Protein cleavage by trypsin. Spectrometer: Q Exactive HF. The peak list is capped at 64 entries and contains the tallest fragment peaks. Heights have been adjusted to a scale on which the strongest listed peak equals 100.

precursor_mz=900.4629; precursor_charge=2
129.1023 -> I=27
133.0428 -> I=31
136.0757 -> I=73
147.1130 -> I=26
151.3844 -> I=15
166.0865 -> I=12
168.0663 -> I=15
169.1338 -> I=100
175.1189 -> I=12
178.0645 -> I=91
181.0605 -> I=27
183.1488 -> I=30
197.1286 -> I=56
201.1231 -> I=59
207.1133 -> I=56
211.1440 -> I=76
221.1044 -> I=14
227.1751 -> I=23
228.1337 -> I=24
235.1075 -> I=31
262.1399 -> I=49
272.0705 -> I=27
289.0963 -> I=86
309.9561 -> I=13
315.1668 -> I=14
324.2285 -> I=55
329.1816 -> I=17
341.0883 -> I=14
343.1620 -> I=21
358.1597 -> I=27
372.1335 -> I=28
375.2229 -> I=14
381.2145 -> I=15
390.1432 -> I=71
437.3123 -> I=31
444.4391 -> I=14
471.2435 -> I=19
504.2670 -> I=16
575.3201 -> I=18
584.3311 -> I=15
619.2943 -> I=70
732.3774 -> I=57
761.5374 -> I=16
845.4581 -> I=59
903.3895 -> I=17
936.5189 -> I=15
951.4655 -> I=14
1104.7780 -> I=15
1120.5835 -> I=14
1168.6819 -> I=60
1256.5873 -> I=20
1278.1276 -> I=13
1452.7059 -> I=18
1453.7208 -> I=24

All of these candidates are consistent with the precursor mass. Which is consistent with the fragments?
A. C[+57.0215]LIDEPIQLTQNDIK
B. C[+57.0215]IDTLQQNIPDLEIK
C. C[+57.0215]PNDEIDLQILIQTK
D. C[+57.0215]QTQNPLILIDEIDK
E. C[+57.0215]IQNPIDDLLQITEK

Candidate D: C[+57.0215]QTQNPLILIDEIDK. b and y ion matches: 2 for A, 1 for B, 2 for C, 10 for D and 1 for E.

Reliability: 99%
Peak assignments: 289.0963: b2; 390.1432: b3; 619.2943: y5; 1168.6819: y10; 845.4581: y7; 732.3774: y6; 324.2285: PLI internal; 262.1399: y2; 437.3123: PLIL internal; 133.0428: a1; 372.1335: b3-H2O; 272.0705: b2-NH3; 129.1023: y1-H2O; 358.1597: IDE internal; 147.1130: y1; 471.2435: LIDE internal; 504.2670: y4; 375.2229: y3